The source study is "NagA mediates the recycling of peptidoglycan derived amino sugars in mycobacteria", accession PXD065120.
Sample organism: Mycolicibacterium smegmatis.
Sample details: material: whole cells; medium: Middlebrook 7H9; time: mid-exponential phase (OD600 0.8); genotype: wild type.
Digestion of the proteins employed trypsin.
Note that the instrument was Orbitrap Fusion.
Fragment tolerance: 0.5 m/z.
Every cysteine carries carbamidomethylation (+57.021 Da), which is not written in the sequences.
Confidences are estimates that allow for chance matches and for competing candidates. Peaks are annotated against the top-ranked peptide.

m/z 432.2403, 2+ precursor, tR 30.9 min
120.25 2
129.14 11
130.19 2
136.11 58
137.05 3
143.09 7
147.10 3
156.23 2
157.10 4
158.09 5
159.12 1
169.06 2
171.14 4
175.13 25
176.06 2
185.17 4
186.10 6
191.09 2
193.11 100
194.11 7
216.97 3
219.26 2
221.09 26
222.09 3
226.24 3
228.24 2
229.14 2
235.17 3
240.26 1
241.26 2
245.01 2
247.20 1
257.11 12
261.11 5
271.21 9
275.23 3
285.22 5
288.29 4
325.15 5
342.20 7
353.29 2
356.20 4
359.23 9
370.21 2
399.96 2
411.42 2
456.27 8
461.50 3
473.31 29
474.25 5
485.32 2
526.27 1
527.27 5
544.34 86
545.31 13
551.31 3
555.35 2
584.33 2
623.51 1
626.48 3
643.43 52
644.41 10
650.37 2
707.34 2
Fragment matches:
136.11	Y immonium
157.10	y1-H2O+
158.09	y1-NH3+
175.13	y1+
193.11	a2+
221.09	b2+
271.21	y2-NH3+
288.29	y2+
342.20	y3-NH3+
359.23	y3+
456.27	y4-NH3+
473.31	y4+
474.25	y4+ isotope
527.27	y5-NH3+
544.34	y5+
545.31	y5+ isotope
643.43	y6+
644.41	y6+ isotope
ID: GYVANALR [0.99]
Elemental formula: C38H62N12O11 | Calculated mass: 862.4661 Da | Matched intensity: 76%